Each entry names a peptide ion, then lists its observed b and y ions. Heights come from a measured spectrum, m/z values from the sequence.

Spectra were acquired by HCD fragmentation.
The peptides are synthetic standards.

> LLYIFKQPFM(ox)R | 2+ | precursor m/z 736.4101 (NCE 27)
175.12 8 y1
227.18 53 b2
322.15 2 y2
390.24 100 b3
411.72 4 y6 2+
469.22 2 y3
485.25 14 y7 2+
503.32 27 b4
541.79 27 y8 2+
566.28 77 y4
623.33 98 y9 2+
650.39 16 b5
679.87 21 y10 2+
694.33 71 y5
778.49 6 b6
822.43 54 y6
906.54 38 b7
969.50 78 y7
1082.58 25 y8
1245.64 19 y9
1297.70 1 b10

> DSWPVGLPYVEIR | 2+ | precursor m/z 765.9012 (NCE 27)
175.12 4 y1
288.20 8 y2
388.72 2 y6 2+
389.15 7 b3
417.25 4 y3
486.20 8 b4
516.31 2 y4
571.83 87 y10 2+
585.27 2 b5
642.29 2 b6
664.87 21 y11 2+
679.38 2 y5
755.37 5 b7
776.43 100 y6
889.51 9 y7
946.54 52 y8
1045.60 13 y9
1142.66 82 y10

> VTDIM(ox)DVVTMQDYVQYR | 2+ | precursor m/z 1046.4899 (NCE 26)
175.12 6 y1
201.12 5 b2
316.15 20 b3
338.18 11 y2
429.23 5 b4
466.24 22 y3
565.31 10 y4
576.27 5 b5
691.30 23 b6
728.37 14 y5
790.37 38 b7
832.38 3 y13 2+
843.40 22 y6
889.43 23 b8
971.46 38 y7
990.48 4 b9
1102.50 36 y8
1203.55 100 y9
1302.61 66 y10
1401.68 6 y11
1516.71 18 y12
1663.75 21 y13

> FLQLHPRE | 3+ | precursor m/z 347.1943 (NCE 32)
148.06 2 y1
269.64 11 y4 2+
304.16 7 y2
326.18 2 y5 2+
401.21 100 y3
538.27 52 y4
651.36 47 y5
779.42 12 y6

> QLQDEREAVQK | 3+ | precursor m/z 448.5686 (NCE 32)
147.11 45 y1
242.15 10 b2
275.17 15 y2
365.71 13 y6 2+
374.24 7 y3
430.24 100 y7 2+
445.28 8 y4
487.75 59 y8 2+
535.27 9 b9 2+
551.78 47 y9 2+
574.32 3 y5
599.30 8 b10 2+
608.32 10 y10 2+
859.46 2 y7
974.49 5 y8
1069.53 2 b9

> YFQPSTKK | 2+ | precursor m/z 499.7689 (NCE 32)
147.11 19 y1
275.21 12 y2
311.14 19 b2
376.26 8 y3
418.24 5 y7 2+
439.20 5 b3
463.29 10 y4
560.34 100 y5
688.40 14 y6
835.47 22 y7

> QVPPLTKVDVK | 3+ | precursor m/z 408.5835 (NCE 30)
147.11 44 y1
228.13 8 b2
246.18 100 y2
294.69 1 y5 2+
345.21 1 y6 2+
361.21 7 y3
401.76 3 y7 2+
450.28 43 y8 2+
460.28 10 y4
498.81 83 y9 2+
588.37 9 y5
689.42 20 y6
802.50 11 y7
899.56 23 y8